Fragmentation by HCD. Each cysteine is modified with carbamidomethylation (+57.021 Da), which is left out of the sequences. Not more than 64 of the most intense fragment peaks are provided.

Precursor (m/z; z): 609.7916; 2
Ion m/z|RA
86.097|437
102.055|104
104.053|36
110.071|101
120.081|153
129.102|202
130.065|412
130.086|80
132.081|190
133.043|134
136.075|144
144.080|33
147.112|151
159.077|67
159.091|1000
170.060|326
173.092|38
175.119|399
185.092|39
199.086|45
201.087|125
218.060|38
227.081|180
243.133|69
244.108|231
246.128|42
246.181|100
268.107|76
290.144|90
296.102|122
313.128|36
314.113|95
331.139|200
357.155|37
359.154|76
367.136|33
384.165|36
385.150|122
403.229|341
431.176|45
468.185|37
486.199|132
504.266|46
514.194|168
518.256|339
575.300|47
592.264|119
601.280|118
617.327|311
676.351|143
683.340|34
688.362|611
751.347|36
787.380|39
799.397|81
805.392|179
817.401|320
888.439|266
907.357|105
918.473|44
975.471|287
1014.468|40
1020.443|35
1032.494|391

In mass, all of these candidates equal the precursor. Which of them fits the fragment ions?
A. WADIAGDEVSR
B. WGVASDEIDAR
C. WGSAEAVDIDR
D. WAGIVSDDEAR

Answer: C

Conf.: 99%
Peak labels:
immonium L/I	86.097
immonium E	102.055
internal SA	159.077
immonium W	159.091
internal AE-CO	173.092
y1	175.119
internal AE	201.087
b2	244.108
y2	290.144
b3-H2O	313.128
b3	331.139
internal SAEA	359.154
b4-H2O	384.165
y3	403.229
y4	518.256
parent-NH3^2+	601.280
y5	617.327
y6	688.362
y7-H2O	799.397
y7	817.401
y8	888.439
y9	975.471
y10	1032.494